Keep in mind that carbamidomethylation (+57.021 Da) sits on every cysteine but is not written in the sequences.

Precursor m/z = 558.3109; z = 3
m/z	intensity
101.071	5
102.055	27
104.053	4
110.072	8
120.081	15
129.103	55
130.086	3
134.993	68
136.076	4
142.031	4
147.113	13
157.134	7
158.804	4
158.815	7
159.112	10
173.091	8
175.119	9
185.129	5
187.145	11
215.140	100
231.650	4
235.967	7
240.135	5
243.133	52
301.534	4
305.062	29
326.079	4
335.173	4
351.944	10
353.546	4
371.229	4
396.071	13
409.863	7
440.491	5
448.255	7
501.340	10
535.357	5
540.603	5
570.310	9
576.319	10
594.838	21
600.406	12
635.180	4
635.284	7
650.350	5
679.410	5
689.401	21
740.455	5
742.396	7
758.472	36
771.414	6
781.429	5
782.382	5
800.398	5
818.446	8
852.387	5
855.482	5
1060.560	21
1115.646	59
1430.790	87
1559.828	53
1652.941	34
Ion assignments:
y1 147.113
y3 335.173
y4 448.255
y5 576.319
y6 689.401
y7 818.446
y9 1060.560
y10++ 594.838
y12 1430.790
y13 1559.828
b2 243.133
b6 742.396
b7 855.482
y1-H2O 129.103
y1-NH3 130.086
y11-H2O++ 650.350
y13-H2O++ 771.414
a2 215.140
int LEK 371.229
imm(Q) 101.071
imm(E) 102.055
imm(M) 104.053
Possible identities:
1. LELEKELELQIGMK	0.99
Modifications: none
Intensity explained: 53%
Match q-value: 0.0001
From protein: RUN and FYVE domain-containing protein 1 (RUFY1, Q96T51)
Protein positions: 415-428
Residues whose order the peaks leave open: L3-E4, G12-M13

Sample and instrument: The origin of the sample is Homo sapiens. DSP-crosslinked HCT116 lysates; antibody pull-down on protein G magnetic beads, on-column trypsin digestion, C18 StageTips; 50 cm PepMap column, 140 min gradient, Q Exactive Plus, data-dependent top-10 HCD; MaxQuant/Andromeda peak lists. Enzyme used for proteolysis: trypsin. Mass spectrometer: Q Exactive Plus. Fragment m/z values are singly charged equivalents where a charge could be assigned, and as recorded otherwise.